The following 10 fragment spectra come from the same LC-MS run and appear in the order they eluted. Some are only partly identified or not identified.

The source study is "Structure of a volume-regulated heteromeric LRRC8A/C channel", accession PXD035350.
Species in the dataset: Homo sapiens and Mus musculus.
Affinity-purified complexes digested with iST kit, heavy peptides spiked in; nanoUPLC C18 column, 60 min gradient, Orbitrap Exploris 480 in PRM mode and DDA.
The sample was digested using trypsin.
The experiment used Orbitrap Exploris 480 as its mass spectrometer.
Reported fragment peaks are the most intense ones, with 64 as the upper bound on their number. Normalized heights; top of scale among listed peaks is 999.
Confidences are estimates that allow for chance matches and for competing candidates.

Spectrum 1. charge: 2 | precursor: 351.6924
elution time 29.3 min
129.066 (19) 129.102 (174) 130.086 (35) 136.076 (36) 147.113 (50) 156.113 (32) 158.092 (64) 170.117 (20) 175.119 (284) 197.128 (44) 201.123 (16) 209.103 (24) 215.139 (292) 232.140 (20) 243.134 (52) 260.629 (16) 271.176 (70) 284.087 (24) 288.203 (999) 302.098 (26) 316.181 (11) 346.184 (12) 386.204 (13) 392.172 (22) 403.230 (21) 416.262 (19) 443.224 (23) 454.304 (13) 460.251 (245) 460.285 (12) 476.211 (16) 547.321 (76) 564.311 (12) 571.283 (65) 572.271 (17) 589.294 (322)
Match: IEGNAAK - high
Precursor error: -0.8 ppm | Bonds covered: 4 of 6 | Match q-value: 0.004 | Precursor neutral mass: 701.370 Da
Explained peaks: 129.102: y_1-H2O, 130.086: y_1-NH3, 147.113: y_1, 201.123: y_2-NH3, 215.139: a_2, 243.134: b_2, 271.176: y_3-H2O, 386.204: y_4-NH3, 403.230: y_4, 443.224: y_5-NH3, 460.251: y_5, 571.283: y_6-H2O, 572.271: y_6-NH3, 589.294: y_6

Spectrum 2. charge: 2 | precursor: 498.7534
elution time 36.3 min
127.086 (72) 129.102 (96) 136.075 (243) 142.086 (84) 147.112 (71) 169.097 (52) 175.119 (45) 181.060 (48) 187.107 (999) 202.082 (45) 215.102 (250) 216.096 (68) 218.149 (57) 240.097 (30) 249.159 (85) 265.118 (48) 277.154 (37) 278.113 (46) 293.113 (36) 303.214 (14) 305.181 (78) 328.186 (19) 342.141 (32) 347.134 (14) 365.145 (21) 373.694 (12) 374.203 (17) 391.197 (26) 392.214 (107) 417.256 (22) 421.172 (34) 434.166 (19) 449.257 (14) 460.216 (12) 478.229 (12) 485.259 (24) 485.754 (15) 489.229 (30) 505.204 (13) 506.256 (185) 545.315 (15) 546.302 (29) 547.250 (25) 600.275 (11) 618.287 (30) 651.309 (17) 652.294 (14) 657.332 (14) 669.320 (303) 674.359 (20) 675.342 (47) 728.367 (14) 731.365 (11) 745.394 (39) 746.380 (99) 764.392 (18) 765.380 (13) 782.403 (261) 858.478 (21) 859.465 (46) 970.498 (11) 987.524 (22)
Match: DVLYNSSAK - high
Precursor error: -0.1 ppm | Bonds covered: 7 of 8 | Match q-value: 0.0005 | Precursor neutral mass: 995.492 Da
Explained peaks: 129.102: y_1-H2O, 136.075: Imm-Y, 147.112: y_1, 187.107: a_2, 202.082: int NS, 215.102: b_2, 218.149: y_2, 249.159: int LY-CO, 277.154: int LY, 278.113: int YN, 305.181: y_3, 328.186: b_3, 347.134: int YNS-H2O, 365.145: int YNS, 374.203: y_4-H2O, 391.197: int LYN, 392.214: y_4, 478.229: int LYNS, 489.229: y_5-NH3, 506.256: y_5, 651.309: y_6-H2O, 652.294: y_6-NH3, 669.320: y_6, 764.392: y_7-H2O, 765.380: y_7-NH3, 782.403: y_7

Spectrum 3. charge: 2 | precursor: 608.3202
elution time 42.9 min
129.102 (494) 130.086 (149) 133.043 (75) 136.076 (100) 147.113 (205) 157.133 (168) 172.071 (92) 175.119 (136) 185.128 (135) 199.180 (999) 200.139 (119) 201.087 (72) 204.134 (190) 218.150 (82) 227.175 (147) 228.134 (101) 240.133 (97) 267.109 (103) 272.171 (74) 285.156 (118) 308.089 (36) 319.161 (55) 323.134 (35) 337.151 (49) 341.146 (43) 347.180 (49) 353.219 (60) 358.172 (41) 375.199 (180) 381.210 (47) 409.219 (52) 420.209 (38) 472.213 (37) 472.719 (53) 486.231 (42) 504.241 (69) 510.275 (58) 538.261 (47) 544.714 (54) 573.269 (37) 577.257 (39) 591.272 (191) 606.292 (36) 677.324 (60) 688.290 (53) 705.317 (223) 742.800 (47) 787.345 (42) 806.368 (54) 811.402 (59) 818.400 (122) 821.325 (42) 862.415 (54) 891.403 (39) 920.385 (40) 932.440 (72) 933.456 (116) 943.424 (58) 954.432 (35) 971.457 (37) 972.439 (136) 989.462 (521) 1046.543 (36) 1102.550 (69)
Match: LIGNLNSENNK - high
Precursor error: +0.3 ppm | Bonds covered: 9 of 10 | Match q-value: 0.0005 | Precursor neutral mass: 1214.626 Da
Explained peaks: 129.102: y_1-H2O, 130.086: y_1-NH3, 147.113: y_1, 172.071: int GN, 199.180: a_2, 200.139: int NL-CO, 227.175: b_2, 228.134: int NL, 285.156: int IGN, 358.172: y_3-NH3, 375.199: y_3, 381.210: b_4-NH3, 486.231: y_4-H2O, 504.241: y_4, 591.272: y_5, 688.290: y_6-NH3, 705.317: y_6, 818.400: y_7, 932.440: y_8, 971.457: y_9-H2O, 972.439: y_9-NH3, 989.462: y_9, 1102.550: y_10

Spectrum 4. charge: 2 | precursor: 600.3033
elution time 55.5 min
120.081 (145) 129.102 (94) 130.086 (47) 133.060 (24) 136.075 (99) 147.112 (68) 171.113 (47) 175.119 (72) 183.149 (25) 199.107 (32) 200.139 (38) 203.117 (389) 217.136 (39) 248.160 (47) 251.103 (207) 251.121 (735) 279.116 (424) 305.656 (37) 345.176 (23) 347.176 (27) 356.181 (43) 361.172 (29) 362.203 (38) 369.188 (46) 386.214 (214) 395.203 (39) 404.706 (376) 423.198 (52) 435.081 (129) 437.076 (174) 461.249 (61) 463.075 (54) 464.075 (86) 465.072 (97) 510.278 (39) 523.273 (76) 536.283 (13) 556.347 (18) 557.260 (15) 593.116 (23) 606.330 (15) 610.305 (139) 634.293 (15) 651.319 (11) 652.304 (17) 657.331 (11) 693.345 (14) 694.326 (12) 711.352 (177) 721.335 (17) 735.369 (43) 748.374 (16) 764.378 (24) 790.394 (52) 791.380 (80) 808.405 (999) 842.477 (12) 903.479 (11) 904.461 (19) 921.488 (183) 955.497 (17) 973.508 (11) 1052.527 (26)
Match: FMLPTSHPNR - high
Precursor error: +0.3 ppm | Bonds covered: 8 of 9 | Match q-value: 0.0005 | Precursor neutral mass: 1198.592 Da
Explained peaks: 120.081: Imm-F, 171.113: int PT-CO, 175.119: y_1, 199.107: int PT, 251.121: a_2, 279.116: b_2, 305.656: y_5^2+, 347.176: y_6-H2O^2+, 356.181: y_6^2+, 369.188: y_3-NH3, 386.214: y_3, 404.706: y_7^2+, 423.198: int PTSH, 461.249: y_8^2+, 523.273: y_4, 610.305: y_5, 634.293: int PTSHPN, 693.345: y_6-H2O, 694.326: y_6-NH3, 711.352: y_6, 790.394: y_7-H2O, 791.380: y_7-NH3, 808.405: y_7, 903.479: y_8-H2O, 904.461: y_8-NH3, 921.488: y_8, 1052.527: y_9

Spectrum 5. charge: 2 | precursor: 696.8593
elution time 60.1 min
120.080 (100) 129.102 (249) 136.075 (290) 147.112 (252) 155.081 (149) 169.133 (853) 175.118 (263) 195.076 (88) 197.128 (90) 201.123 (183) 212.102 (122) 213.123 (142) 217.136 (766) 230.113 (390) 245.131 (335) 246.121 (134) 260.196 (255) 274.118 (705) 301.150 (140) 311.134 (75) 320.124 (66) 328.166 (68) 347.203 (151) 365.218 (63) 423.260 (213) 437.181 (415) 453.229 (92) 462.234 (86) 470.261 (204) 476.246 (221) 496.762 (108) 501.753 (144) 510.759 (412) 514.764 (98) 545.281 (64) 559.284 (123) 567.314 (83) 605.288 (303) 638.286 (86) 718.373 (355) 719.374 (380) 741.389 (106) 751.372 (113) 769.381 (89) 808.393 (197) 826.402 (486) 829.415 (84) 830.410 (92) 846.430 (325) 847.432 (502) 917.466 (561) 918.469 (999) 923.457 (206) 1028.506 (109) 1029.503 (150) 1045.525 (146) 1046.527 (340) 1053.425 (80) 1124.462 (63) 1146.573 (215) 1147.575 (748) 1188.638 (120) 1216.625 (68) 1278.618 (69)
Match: EREGPSLGPPPVAS - fairly high
Precursor error: -0.3 ppm | Bonds covered: 6 of 13 | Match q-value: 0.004 | Precursor neutral mass: 1391.704 Da
Explained peaks: 453.229: b_9-H2O^2+, 462.234: b_9^2+, 470.261: y_5, 501.753: b_10-H2O^2+, 510.759: b_10^2+, 559.284: b_11^2+, 567.314: y_6, 638.286: b_6-H2O, 741.389: a_7, 751.372: b_7-H2O, 769.381: b_7, 808.393: b_8-H2O, 826.402: b_8, 923.457: b_9, 1188.638: a_12, 1216.625: b_12

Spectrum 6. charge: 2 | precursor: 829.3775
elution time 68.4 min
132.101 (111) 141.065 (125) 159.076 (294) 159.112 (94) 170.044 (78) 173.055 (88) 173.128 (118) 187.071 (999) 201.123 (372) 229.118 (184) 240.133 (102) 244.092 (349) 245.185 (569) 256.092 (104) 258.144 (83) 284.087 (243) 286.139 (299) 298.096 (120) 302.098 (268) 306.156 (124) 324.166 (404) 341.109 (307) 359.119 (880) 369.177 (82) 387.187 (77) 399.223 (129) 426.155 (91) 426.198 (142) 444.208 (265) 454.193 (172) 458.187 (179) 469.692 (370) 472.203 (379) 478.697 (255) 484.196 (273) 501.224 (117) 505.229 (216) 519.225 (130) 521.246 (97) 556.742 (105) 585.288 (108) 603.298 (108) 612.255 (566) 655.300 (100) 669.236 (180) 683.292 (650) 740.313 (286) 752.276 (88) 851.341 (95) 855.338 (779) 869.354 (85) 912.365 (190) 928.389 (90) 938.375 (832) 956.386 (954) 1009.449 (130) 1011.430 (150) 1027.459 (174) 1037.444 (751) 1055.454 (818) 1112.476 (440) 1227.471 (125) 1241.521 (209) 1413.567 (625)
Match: SVHC[Carbamidomethyl]QAGDTVGEGDLL - high
Precursor error: -0.5 ppm | Bonds covered: 12 of 15 | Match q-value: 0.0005 | Precursor neutral mass: 1656.740 Da
Explained peaks: 132.101: y_1, 159.076: int GE-CO, 159.112: a_2, 173.055: int GD, 173.128: int TV-CO, 187.071: int GE, 201.123: int TV, 229.118: int DL, 240.133: int TVG-H2O, 244.092: int AGD, 245.185: y_2, 258.144: int TVG, 284.087: int EGD-H2O, 286.139: int VGE, 298.096: int HC[Carbamidomethyl], 302.098: int EGD, 306.156: b_3-H2O, 324.166: b_3, 359.119: int GEGD, 387.187: int TVGE, 399.223: y_4-H2O, 426.155: int HC[Carbamidomethyl]Q, 469.692: b_9-H2O^2+, 478.697: b_9^2+, 484.196: b_4, 519.225: b_10-H2O^2+, 556.742: b_11^2+, 585.288: y_6-H2O, 603.298: y_6, 612.255: b_5, 655.300: a_6, 683.292: b_6, 740.313: b_7, 855.338: b_8, 928.389: a_9, 938.375: b_9-H2O, 956.386: b_9, 1027.459: a_10, 1037.444: b_10-H2O, 1055.454: b_10, 1112.476: b_11, 1241.521: b_12, 1413.567: b_14

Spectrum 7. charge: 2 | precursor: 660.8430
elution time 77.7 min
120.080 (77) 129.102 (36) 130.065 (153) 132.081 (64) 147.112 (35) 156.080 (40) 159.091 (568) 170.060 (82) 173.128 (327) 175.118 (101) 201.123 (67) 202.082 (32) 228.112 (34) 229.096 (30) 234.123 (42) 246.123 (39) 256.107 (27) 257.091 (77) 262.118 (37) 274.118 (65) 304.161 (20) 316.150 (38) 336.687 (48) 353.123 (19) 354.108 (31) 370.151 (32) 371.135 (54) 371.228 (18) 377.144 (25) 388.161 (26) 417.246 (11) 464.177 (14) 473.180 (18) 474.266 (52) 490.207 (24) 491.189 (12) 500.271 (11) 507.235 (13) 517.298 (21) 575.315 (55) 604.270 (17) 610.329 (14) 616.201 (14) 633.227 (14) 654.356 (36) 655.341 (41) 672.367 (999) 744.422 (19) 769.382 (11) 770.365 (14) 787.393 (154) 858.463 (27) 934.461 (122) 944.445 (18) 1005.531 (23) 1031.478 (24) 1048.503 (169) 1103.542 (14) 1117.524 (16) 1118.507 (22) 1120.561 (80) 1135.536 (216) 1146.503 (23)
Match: TVDFNNLQELK - high
Precursor error: -0.5 ppm | Bonds covered: 6 of 10 | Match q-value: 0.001 | Precursor neutral mass: 1319.671 Da
Explained peaks: 120.080: Imm-F, 129.102: y_1-H2O, 147.112: y_1, 173.128: a_2, 201.123: b_2, 316.150: b_3, 371.228: y_3-H2O, 500.271: y_4-NH3, 517.298: y_4, 744.422: y_6, 858.463: y_7, 1005.531: y_8, 1103.542: y_9-NH3, 1120.561: y_9

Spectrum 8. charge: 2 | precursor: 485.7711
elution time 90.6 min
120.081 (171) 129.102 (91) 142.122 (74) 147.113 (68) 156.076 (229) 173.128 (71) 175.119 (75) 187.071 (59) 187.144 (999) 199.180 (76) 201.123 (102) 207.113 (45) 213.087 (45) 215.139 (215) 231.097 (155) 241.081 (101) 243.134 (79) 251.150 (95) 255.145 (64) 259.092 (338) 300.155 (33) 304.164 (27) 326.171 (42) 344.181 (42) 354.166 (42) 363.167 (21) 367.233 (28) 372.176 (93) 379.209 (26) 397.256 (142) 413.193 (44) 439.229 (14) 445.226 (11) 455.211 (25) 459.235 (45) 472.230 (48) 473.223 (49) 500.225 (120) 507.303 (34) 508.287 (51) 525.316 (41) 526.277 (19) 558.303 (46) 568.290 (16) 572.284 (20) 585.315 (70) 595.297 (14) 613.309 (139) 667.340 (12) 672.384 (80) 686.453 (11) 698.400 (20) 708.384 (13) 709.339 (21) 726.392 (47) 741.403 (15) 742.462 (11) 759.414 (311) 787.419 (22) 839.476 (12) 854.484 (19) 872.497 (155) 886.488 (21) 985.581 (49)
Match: EGLIVGFVH - medium
Precursor neutral mass: 969.528 Da
Explained peaks: 120.081: Imm-F, 156.076: y_1, 187.071: b_2, 255.145: y_2, 300.155: b_3, 459.235: y_4, 558.303: y_5

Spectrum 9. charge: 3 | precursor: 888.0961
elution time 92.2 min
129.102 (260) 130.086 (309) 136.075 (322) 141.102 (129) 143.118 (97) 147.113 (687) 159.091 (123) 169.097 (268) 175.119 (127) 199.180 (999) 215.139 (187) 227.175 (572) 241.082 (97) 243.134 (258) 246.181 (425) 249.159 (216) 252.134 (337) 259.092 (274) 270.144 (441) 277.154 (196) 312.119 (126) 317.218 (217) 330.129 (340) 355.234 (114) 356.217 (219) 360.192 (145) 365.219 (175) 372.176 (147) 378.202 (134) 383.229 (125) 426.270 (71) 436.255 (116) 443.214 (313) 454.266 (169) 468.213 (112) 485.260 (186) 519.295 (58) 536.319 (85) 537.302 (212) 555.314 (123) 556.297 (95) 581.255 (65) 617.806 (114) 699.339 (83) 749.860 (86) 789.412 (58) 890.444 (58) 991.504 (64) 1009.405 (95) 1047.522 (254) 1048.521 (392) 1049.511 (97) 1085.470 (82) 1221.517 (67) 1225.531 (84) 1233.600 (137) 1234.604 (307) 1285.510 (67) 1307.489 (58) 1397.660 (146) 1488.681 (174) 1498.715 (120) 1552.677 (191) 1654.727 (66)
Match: IIEEAPATIATPAVFEHM[Oxidation]EQC[Trioxidation]AVK - low
Precursor neutral mass: 2661.266 Da
Explained peaks: 129.102: y_1-H2O, 130.086: y_1-NH3, 147.113: y_1, 199.180: a_2, 227.175: b_2, 246.181: y_2, 252.134: int PAT-H2O, 270.144: int PAT, 312.119: int EEA-H2O, 317.218: y_3, 330.129: int EEA, 356.217: b_3, 372.176: int IEE, 383.229: int PATI, 443.214: int IEEA, 454.266: int PATIA, 468.213: y_4, 485.260: b_4, 555.314: int PATIAT, 556.297: b_5, 1009.405: y_8, 1221.517: y_10-CH4SO, 1285.510: y_10, 1488.681: y_13-CH4SO, 1552.677: y_13

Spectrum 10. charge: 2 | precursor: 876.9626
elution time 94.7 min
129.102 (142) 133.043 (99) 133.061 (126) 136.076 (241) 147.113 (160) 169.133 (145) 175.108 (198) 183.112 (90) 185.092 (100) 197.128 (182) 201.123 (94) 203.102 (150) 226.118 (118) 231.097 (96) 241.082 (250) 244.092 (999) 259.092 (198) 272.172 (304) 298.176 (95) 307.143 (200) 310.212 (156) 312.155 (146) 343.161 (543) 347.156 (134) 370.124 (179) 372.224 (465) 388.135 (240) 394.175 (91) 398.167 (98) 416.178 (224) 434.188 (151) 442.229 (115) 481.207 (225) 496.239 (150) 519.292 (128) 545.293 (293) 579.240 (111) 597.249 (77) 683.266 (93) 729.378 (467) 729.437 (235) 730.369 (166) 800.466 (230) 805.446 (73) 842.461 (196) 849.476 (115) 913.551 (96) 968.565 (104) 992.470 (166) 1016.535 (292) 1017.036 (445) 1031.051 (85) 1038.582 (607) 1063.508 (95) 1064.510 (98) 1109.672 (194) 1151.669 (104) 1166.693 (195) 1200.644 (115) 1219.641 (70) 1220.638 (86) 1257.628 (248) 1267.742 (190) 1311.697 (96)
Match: DQVVC[Carbamidomethyl]LPVLPSPVN[Deamidated]SK - fairly high
Precursor error: -1.2 ppm | Bonds covered: 9 of 15 | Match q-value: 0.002 | Precursor neutral mass: 1751.911 Da
Explained peaks: 129.102: y_1-H2O, 133.043: Imm-C(cam), 147.113: y_1, 244.092: b_2, 298.176: int LPS, 310.212: int LPV, 312.155: int PVN[Deamidated], 343.161: b_3, 442.229: b_4, 496.239: int PSPVN[Deamidated], 545.293: y_5, 729.378: y_7, 842.461: y_8, 1038.582: y_10, 1151.669: y_11, 1311.697: y_12